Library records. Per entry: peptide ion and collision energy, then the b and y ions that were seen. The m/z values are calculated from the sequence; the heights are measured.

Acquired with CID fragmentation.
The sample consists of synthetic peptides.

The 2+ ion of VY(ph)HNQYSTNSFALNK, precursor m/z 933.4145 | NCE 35
* [261.156]=3 <y2>
* [374.240]=17 <y3>
* [397.214]=2 <y7^2+>
* [445.277]=18 <y4>
* [447.738]=3 <y8^2+>
* [480.164]=18 <b3>
* [486.684]=11 <b7^2+>
* [491.254]=1 <y9^2+>
* [572.785]=3 <y10^2+>
* [592.345]=8 <y5>
* [594.207]=23 <b4>
* [636.815]=3 <y11^2+>
* [637.746]=2 <b10^2+>
* [679.377]=36 <y6>
* [693.836]=7 <y12^2+>
* [711.280]=7 <b11^2+>
* [722.266]=45 <b5>
* [746.798]=13 <b12^2+>
* [762.365]=85 <y13^2+>
* [793.420]=21 <y7>
* [803.340]=18 <b13^2+>
* [860.362]=35 <b14^2+>
* [883.880]=49 <y14^2+>
* [885.329]=100 <b6>
* [894.468]=59 <y8>
* [972.361]=7 <b7>
* [981.500]=74 <y9>
* [1073.409]=1 <b8>
* [1144.563]=67 <y10>
* [1187.452]=17 <b9>
* [1272.622]=24 <y11>
* [1274.484]=10 <b10>
* [1386.665]=50 <y12>
* [1421.552]=14 <b11>
* [1492.589]=32 <b12>
* [1523.724]=3 <y13>
* [1605.673]=32 <b13>
* [1719.716]=12 <b14>

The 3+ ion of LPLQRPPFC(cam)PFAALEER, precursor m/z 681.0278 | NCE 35
* [211.144]=4 <b2>
* [304.162]=9 <y2>
* [433.204]=2 <y3>
* [452.287]=4 <b4>
* [466.745]=16 <y8^2+>
* [546.288]=11 <y4>
* [555.300]=20 <b9^2+>
* [603.826]=2 <b10^2+>
* [608.388]=16 <b5>
* [617.325]=16 <y5>
* [620.295]=4 <y10^2+>
* [668.821]=11 <y11^2+>
* [688.362]=11 <y6>
* [705.441]=2 <b6>
* [712.879]=13 <b12^2+>
* [717.348]=27 <y12^2+>
* [748.398]=9 <b13^2+>
* [795.398]=29 <y13^2+>
* [802.493]=4 <b7>
* [804.940]=4 <b14^2+>
* [835.431]=9 <y7>
* [859.428]=51 <y14^2+>
* [869.461]=16 <b15^2+>
* [915.970]=100 <y15^2+>
* [932.484]=31 <y8>
* [949.562]=4 <b8>
* [964.496]=29 <y16^2+>
* [1109.592]=4 <b9>

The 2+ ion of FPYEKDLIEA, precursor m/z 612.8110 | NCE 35
* [219.098]=14 <y2>
* [245.128]=12 <b2>
* [332.182]=5 <y3>
* [408.192]=6 <b3>
* [409.219]=1 <y7^2+>
* [445.266]=2 <y4>
* [447.224]=2 <b7^2+>
* [490.750]=7 <y8^2+>
* [503.766]=10 <b8^2+>
* [537.234]=13 <b4>
* [539.277]=91 <y9^2+>
* [560.293]=2 <y5>
* [568.287]=98 <b9^2+>
* [665.329]=7 <b5>
* [688.388]=10 <y6>
* [780.356]=6 <b6>
* [817.430]=16 <y7>
* [893.440]=17 <b7>
* [980.494]=43 <y8>
* [1006.524]=100 <b8>
* [1077.546]=6 <y9>
* [1135.567]=2 <b9>

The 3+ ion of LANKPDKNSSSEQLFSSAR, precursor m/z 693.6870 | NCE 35
* [246.156]=4 <y2>
* [284.148]=1 <y5^2+>
* [299.171]=2 <b3>
* [333.188]=10 <y3>
* [340.690]=2 <y6^2+>
* [384.224]=10 <b7^2+>
* [404.719]=2 <y7^2+>
* [420.220]=42 <y4>
* [427.266]=4 <b4>
* [441.246]=4 <b8^2+>
* [469.241]=3 <y8^2+>
* [484.762]=7 <b9^2+>
* [512.757]=9 <y9^2+>
* [524.319]=4 <b5>
* [528.278]=11 <b10^2+>
* [556.273]=5 <y10^2+>
* [567.289]=100 <y5>
* [571.794]=18 <b11^2+>
* [599.789]=6 <y11^2+>
* [636.315]=28 <b12^2+>
* [639.346]=11 <b6>
* [656.810]=23 <y12^2+>
* [680.373]=46 <y6>
* [700.344]=6 <b13^2+>
* [720.857]=3 <y13^2+>
* [756.886]=33 <b14^2+>
* [767.441]=8 <b7>
* [778.371]=8 <y14^2+>
* [808.431]=34 <y7>
* [826.897]=6 <y15^2+>
* [830.420]=38 <b15^2+>
* [873.936]=16 <b16^2+>
* [881.484]=7 <b8>
* [917.453]=8 <b17^2+>
* [937.474]=11 <y8>
* [947.966]=16 <y17^2+>
* [952.971]=8 <b18^2+>
* [968.516]=7 <b9>
* [983.485]=14 <y18^2+>
* [1024.506]=16 <y9>
* [1055.548]=5 <b10>
* [1111.538]=6 <y10>
* [1142.580]=3 <b11>
* [1198.570]=3 <y11>
* [1271.623]=3 <b12>

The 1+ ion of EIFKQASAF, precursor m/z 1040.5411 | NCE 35
* [518.297]=6 <b4>
* [523.251]=8 <y5>
* [646.356]=17 <b5>
* [651.346]=13 <y6>
* [717.393]=26 <b6>
* [798.414]=17 <y7>
* [804.425]=27 <b7>
* [875.462]=100 <b8>
* [911.499]=4 <y8>

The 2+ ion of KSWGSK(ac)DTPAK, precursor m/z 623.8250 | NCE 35
* [216.134]=3 <b2>
* [218.150]=4 <y2>
* [273.637]=3 <b5^2+>
* [315.203]=20 <y3>
* [402.214]=3 <b3>
* [416.250]=75 <y4>
* [459.235]=3 <b4>
* [466.727]=2 <b8^2+>
* [515.254]=3 <b9^2+>
* [516.261]=7 <y9^2+>
* [531.277]=8 <y5>
* [546.267]=2 <b5>
* [550.772]=4 <b10^2+>
* [559.777]=8 <y10^2+>
* [701.383]=6 <y6>
* [716.373]=6 <b6>
* [788.415]=13 <y7>
* [831.400]=100 <b7>
* [845.436]=38 <y8>
* [932.447]=26 <b8>
* [1029.500]=2 <b9>
* [1031.516]=44 <y9>
* [1100.537]=32 <b10>
* [1118.548]=86 <y10>

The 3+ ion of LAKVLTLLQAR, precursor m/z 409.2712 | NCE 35
* [157.115]=2 <b3^2+>
* [175.119]=2 <y1>
* [185.128]=6 <b2>
* [187.611]=6 <y3^2+>
* [244.153]=34 <y4^2+>
* [246.156]=21 <y2>
* [263.192]=1 <b5^2+>
* [300.695]=25 <y5^2+>
* [313.223]=14 <b3>
* [351.219]=9 <y6^2+>
* [370.257]=37 <b7^2+>
* [374.215]=100 <y3>
* [426.799]=33 <b8^2+>
* [487.299]=79 <y4>
* [490.829]=12 <b9^2+>
* [521.343]=29 <y9^2+>
* [525.376]=9 <b5>
* [526.347]=4 <b10^2+>
* [556.861]=16 <y10^2+>
* [600.383]=14 <y5>
* [626.424]=23 <b6>
* [701.430]=2 <y6>
* [739.508]=38 <b7>
* [852.592]=3 <b8>

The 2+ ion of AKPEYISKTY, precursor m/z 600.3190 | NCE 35
* [182.081]=2 <y1>
* [200.139]=16 <b2>
* [283.129]=11 <y2>
* [411.224]=3 <y3>
* [426.235]=1 <b4>
* [459.258]=1 <b8^2+>
* [498.256]=8 <y4>
* [500.753]=59 <y8^2+>
* [509.782]=23 <b9^2+>
* [564.800]=3 <y9^2+>
* [589.298]=2 <b5>
* [611.340]=4 <y5>
* [702.382]=6 <b6>
* [774.403]=10 <y6>
* [789.414]=3 <b7>
* [903.446]=2 <y7>
* [917.509]=22 <b8>
* [1000.499]=100 <y8>
* [1018.557]=2 <b9>

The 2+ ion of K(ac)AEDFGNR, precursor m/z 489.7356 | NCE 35
* [175.119]=7 <y1>
* [242.150]=44 <b2>
* [243.613]=4 <b4^2+>
* [247.130]=2 <y4^2+>
* [289.162]=7 <y2>
* [317.148]=2 <b5^2+>
* [345.658]=2 <b6^2+>
* [346.183]=26 <y3>
* [371.193]=30 <b3>
* [402.680]=2 <b7^2+>
* [404.683]=3 <y7^2+>
* [493.252]=3 <y4>
* [608.279]=35 <y5>
* [633.288]=10 <b5>
* [690.309]=2 <b6>
* [737.321]=100 <y6>
* [804.352]=3 <b7>
* [808.358]=18 <y7>